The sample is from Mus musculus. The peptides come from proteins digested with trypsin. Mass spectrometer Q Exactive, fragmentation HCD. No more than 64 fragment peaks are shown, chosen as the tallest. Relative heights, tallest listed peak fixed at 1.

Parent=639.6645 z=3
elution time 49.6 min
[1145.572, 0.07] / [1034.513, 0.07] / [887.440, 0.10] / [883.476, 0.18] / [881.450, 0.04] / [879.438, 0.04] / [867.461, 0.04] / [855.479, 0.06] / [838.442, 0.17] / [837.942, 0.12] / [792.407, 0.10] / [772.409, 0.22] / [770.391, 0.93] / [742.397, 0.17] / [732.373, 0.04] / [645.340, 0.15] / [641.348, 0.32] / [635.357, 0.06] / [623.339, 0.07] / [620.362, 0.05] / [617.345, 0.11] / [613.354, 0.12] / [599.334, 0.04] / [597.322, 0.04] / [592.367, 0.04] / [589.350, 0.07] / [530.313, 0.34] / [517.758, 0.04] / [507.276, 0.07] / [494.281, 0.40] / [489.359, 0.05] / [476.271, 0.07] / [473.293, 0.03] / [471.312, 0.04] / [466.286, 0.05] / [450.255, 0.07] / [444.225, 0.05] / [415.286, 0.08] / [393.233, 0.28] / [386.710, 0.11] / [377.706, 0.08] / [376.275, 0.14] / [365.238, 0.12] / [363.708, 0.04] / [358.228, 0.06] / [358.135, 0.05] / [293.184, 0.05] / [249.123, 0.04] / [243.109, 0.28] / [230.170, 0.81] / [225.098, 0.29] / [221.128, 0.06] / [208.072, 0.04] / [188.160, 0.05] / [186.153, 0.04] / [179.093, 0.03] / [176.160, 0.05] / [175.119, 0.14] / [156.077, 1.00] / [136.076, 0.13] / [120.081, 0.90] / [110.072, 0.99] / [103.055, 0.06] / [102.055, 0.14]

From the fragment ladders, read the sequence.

The precursor has m/z 639.6645 and charge 3+, which gives a neutral mass of 1915.972 Da.

y ladder (C-terminus first), start = water + proton (19.018):
y1 156.077: +137.059 = H
y2 243.109: +87.032 = S
y3 358.135: +115.026 = D
y5 772.409: +414.274 = possibly G + K(+229.16)
y6 887.440: +115.031 = D
y7 1034.513: +147.073 = F
Delta mass, final y ion to intact peptide (MH+): 882.47 = an unassigned stretch

b series read N-terminus first; origin at a proton (1.007):
b1 393.233: +392.226 = Y with the terminal +229.16
b2 494.281: +101.048 = T
b3 641.348: +147.067 = F
b4 770.391: +129.043 = E
b5 883.476: +113.085 = L/I
b7 1145.572: +262.096 = possibly D + F, or M + M

Putting the steps together: (+229.16)-YTFELFD[gap 414.274]DSH. This is not a full sequence. L is written for L/I.

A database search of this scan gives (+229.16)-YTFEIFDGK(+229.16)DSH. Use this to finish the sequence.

Gap 414.274 -> GK(+229.16) (414.279)
Whole peptide: calculated 1915.972 Da, measured 1915.972.

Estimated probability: 99%
Assigned peaks:
y1	156.077
immonium H	110.072
b4	770.391
immonium F	120.081
cleaved tag	230.170
b2	494.281
internal DGK(+229.16)	530.313
b3	641.348
y2-H2O	225.098
y2	243.109
b1	393.233
y5	772.409
b5	883.476
b10^2+ isotope	838.442
a4	742.397
internal DGK(+229.16)D	645.340
immonium E	102.055
immonium Y	136.076
b10^2+	837.942
a3	613.354
a1	365.238
y5^2+	386.710
internal GK(+229.16)DS	617.345
y6	887.440
internal GK(+229.16)	415.286
y5-H2O^2+	377.706
y7	1034.513
b3-H2O	623.339
b7	1145.572
b2-H2O	476.271
a5	855.479
internal TF-CO	221.128
a2	466.286
y3	358.135
y6^2+	444.225
internal TF	249.123
y7^2+	517.758
b11^2+	881.450
internal K(+229.16)D	473.293